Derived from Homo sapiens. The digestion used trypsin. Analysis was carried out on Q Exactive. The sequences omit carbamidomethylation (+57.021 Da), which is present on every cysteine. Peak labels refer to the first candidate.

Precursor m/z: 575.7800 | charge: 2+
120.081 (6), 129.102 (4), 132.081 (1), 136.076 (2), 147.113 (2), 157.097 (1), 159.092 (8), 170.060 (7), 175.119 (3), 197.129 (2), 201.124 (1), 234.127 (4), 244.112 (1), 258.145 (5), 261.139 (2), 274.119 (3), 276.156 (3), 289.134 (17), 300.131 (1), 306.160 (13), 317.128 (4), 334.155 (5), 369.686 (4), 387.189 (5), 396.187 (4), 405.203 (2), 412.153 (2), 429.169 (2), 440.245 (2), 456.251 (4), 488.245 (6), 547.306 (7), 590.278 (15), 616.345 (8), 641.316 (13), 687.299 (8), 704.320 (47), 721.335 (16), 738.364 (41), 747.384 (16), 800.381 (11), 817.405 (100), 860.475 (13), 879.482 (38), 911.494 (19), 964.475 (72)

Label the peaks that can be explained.
| m/z | ion |
|---|---|
| 147.113 | y1 |
| 276.156 | y2 |
| 590.278 | y5 |
| 704.320 | y6 |
| 817.405 | y7 |
| 964.475 | y8 |
| 334.155 | b2 |
| 129.102 | y1-H2O |
| 258.145 | y2-H2O |
| 387.189 | y3-H2O |
| 687.299 | y6-NH3 |
| 800.381 | y7-NH3 |
| 306.160 | a2 |
| 300.131 | int NGQ |
| 120.081 | imm F |
| 159.092 | imm W |

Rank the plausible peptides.
#1 WFLNGQEEK (0.99)

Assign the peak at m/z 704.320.
At m/z 704.320: y6, corresponding to the last 6 residues (NGQEEK), charge 1+.